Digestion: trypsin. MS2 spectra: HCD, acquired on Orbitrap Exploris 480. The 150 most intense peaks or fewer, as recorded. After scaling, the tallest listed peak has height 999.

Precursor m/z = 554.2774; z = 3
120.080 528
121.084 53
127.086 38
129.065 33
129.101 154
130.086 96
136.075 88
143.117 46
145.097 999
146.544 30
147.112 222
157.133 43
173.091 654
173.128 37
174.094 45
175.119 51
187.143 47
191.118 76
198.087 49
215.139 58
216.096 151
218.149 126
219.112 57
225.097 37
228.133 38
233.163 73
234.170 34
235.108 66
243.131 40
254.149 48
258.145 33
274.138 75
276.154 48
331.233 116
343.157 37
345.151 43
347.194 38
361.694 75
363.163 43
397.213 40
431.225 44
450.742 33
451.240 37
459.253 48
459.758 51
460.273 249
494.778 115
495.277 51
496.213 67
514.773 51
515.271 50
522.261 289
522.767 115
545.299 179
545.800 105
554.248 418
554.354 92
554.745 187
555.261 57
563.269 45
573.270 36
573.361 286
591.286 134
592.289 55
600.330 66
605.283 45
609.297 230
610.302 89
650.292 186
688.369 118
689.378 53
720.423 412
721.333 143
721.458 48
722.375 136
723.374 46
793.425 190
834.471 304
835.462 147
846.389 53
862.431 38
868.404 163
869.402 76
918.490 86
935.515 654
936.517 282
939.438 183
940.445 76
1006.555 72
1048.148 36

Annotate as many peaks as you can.
147.11: y1 +K, 276.15: y2 +E, 347.19: y3 +A, 563.27: y5 +SE, 650.29: y6 +S, 721.33: y7 +A, 868.40: y8 +F, 939.44: y9 +A, 225.10: b2 +HS, 496.21: b5 +PSS, 609.30: b6 +L, 722.38: b7 +I, 361.69: b7++, 793.43: b8 +A, 397.21: b8++, 129.10: y1-H2O, 130.09: y1-NH3, 258.15: y2-H2O, 591.29: b6-H2O, 120.08: imm F, 121.08: imm F isotope, 592.29: b6-H2O isotope, 610.30: b6 isotope, 723.37: b7 isotope, 869.40: y8 isotope, 940.45: y9 isotope

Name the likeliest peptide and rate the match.
HSPSSLIAFASSEAEK
Est. probability: 99%
Next best: none